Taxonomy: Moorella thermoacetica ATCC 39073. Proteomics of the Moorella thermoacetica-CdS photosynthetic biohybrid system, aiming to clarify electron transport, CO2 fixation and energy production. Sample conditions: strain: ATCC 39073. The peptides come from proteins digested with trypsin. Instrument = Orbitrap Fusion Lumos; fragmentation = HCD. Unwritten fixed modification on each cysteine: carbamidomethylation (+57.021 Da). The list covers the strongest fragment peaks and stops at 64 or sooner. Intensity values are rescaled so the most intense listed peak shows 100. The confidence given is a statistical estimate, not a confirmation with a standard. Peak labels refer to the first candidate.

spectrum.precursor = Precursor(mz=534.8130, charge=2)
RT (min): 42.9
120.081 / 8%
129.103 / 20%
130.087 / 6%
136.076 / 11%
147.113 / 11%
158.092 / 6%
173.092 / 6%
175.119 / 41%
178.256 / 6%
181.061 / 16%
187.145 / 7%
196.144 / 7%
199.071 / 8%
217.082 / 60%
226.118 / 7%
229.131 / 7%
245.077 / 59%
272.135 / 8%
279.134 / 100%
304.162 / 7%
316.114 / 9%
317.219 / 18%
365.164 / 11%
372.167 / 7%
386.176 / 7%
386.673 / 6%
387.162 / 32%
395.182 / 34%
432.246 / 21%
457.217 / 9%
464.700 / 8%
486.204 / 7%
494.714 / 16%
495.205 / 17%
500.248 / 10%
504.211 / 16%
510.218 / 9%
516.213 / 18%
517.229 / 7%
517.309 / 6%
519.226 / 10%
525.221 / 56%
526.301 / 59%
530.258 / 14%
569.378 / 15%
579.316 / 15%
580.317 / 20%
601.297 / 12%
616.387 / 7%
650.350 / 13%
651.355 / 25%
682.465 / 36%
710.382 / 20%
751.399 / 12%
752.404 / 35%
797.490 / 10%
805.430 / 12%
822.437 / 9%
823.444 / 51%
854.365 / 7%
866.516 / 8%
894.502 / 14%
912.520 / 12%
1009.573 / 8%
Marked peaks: [(175.119, "y1"), (569.378, "y5"), (682.465, "y6"), (797.490, "y7"), (912.520, "y8"), (272.135, "b2"), (387.162, "b3"), (500.248, "b4"), (710.382, "b6"), (894.502, "b8"), (158.092, "y1-NH3"), (229.131, "y2-NH3"), (866.516, "a8"), (526.301, "precursor-NH3²⁺")]
Candidate: RDDIPLLAR
Conf.: high
Modified residues: none
Share of listed intensity explained: 24%
Probably co-isolated: DEATAFDGLK/2 at m/z 533.76, with y1 147.113, b2 245.077, b3 316.114, y3 317.219, y4 432.246, y5 579.316, y6 650.350, y7 751.399, y8 822.437